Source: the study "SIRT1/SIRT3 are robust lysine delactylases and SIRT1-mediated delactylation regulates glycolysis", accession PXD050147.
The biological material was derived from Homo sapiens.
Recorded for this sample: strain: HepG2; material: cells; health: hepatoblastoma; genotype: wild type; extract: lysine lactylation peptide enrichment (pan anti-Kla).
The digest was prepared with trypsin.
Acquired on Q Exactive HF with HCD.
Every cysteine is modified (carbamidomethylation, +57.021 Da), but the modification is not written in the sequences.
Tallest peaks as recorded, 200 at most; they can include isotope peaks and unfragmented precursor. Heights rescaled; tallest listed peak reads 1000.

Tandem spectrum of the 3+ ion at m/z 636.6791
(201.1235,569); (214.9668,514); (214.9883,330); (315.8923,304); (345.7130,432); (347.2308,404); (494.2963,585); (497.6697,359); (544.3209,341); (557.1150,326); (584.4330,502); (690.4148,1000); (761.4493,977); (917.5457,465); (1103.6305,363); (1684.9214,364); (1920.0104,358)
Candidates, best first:
1) TVTSLGVM[+15.9949]ADGVAPVFK[+72.0211]K: 40%
Peak assignments: 690.41: y5, 761.45: y6, 494.30: y3, 201.12: b2, 917.55: y8, 345.71: y5 2+, 347.23: y2, 1103.63: y10